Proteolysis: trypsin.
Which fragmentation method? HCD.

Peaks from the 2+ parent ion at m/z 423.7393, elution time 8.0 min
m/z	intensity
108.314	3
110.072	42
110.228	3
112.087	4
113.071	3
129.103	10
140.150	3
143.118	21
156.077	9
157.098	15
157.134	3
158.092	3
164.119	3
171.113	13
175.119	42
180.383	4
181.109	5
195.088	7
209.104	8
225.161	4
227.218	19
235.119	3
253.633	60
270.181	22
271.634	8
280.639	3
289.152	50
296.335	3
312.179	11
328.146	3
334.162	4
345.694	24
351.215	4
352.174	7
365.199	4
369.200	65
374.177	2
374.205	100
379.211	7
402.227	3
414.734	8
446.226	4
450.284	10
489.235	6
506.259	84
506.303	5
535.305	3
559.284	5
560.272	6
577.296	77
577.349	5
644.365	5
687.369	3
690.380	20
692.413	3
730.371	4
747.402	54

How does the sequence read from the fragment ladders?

The precursor's neutral mass is 845.464 Da, given m/z 423.7393 and charge 2+.

Reading from the C-terminal end, the y series starts at water plus a proton (19.018):
y1 175.119: +156.101 = R
y2 312.179: +137.060 = H
y3 369.200: +57.021 = G
y4 506.259: +137.059 = H
y5 577.296: +71.037 = A
y6 690.380: +113.084 = L/I
y7 747.402: +57.022 = G
What remains between the final y ion and the whole peptide (MH+)? 99.07 = V

Series: b; read from: N-terminus; start: a proton (1.007):
b(n) 157.098: +156.091 = a gap that fits R, or G + V (order open)
b(n) 270.181: +113.083 = L/I
b(n) 535.305: +265.124 = a gap that fits H + Q (order open)
Subtract the last b ion from the whole peptide (MH+, less water): 293.16 = a gap that fits H + R (order open)

The peptide in the match is VGLAHGHR, at 845.462 Da by calculation. The steps do not tell L from I, so the letters chosen there are not shown by the ladders.

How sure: 99%
Fragment ions:
| m/z | ion |
|---|---|
| 175.119 | y1 |
| 312.179 | y2 |
| 369.200 | y3 |
| 506.259 | y4 |
| 253.633 | y4++ |
| 577.296 | y5 |
| 289.152 | y5++ |
| 690.380 | y6 |
| 345.694 | y6++ |
| 747.402 | y7 |
| 374.205 | y7++ |
| 157.098 | b2 |
| 270.181 | b3 |
| 535.305 | b6 |
| 158.092 | y1-NH3 |
| 352.174 | y3-NH3 |
| 489.235 | y4-NH3 |
| 560.272 | y5-NH3 |
| 280.639 | y5-NH3++ |
| 730.371 | y7-NH3 |
| 129.103 | a2 |
| 414.734 | prec-H2O++ |
| 143.118 | internal GL-CO |
| 171.113 | internal GL |
| 181.109 | internal AH-CO |
| 195.088 | internal HG |
| 209.104 | internal AH |
| 379.211 | internal GLAH |
| 110.072 | imm. H |
| 112.087 | imm. R-NH3 |